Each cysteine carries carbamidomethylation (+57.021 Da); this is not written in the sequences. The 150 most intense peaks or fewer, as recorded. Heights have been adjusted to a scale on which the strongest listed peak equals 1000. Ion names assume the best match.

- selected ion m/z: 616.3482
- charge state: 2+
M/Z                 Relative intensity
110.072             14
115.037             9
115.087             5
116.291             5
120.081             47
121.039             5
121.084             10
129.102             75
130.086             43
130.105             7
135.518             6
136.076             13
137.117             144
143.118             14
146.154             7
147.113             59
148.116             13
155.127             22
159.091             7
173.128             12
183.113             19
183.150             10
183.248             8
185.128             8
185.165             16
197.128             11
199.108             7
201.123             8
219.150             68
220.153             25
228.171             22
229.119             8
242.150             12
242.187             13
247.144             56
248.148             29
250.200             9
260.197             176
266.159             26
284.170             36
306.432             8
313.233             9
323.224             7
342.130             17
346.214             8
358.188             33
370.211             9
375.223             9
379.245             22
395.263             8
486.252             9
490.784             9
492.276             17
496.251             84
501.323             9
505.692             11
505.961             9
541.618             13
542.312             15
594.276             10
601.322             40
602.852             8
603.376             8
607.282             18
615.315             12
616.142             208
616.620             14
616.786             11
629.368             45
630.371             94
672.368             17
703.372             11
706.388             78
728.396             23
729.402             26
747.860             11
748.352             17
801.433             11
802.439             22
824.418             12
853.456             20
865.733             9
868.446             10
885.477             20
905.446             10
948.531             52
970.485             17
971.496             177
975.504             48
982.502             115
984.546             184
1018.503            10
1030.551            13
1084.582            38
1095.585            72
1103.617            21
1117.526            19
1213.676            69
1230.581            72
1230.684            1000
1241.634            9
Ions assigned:
immonium F	120.081
immonium F+i	121.084
y1-H2O	137.117
y1	155.127
b2	250.200
y2-H2O	266.159
y2	284.170
b3	379.245
y4	496.251
y6	706.388
y7	853.456
b8	948.531
y8	982.502
y9	1095.585
Proposed sequence: K(+8.01)IEFPLPDEK(+8.01) 0.99
Formula: C45[13C]12H90N8[15N]4O17 | Error: -1.0 ppm | Matched intensity: 18% | Protein's organism: Homo sapiens

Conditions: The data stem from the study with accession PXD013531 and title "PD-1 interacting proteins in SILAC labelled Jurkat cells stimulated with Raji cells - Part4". In terms of species, the sample is from Homo sapiens. Conditions of this sample: strain: Jurkat T cells with heavy-labelled Raji B cells; material: PD-1-OST affinity-purified complexes from cell lysate; extract: Strep-Tactin affinity purification. The digest was prepared with trypsin. Which instrument? Orbitrap Fusion Lumos. Fragments with a clear isotope pattern were recalculated as singly charged ions.